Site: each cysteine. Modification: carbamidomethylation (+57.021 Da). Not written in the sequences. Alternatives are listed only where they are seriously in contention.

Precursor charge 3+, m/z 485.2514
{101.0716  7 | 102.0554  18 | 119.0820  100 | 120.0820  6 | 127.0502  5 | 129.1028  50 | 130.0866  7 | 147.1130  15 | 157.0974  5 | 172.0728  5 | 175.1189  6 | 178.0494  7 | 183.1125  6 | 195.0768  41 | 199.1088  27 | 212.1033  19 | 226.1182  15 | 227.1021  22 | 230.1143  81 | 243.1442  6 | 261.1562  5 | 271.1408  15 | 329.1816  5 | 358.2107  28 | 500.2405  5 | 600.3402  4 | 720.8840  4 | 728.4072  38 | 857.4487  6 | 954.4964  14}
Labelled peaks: 101.0716 = Q immonium, 102.0554 = E immonium, 129.1028 = y1-H2O, 130.0866 = y1-NH3, 147.1130 = y1, 212.1033 = b2-H2O, 230.1143 = b2, 243.1442 = y2-H2O, 261.1562 = y2, 271.1408 = internal VGN, 329.1816 = b3, 358.2107 = y3, 500.2405 = b5, 600.3402 = y5, 728.4072 = y7, 857.4487 = y8, 954.4964 = y9
Possible identities:
1. TQVGNPEGANKPNK (0.99)
Mods: none | Mass error: +0.2 ppm | Matched intensity: 56% | Backbone bonds with an ion: 9 of 13 | Taxon: Sordaria macrospora | Order not shown by the fragments: T1-Q2, G4-N5, G8-A9, N10-K11

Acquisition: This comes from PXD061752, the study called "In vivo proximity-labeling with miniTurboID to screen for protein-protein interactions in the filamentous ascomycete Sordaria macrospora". Sample source (organism): Sordaria macrospora. Enzyme used for proteolysis: trypsin. Run on Q Exactive HF. Peaks come from MaxQuant's processed lists, in which most multiply charged fragments are given as 1+.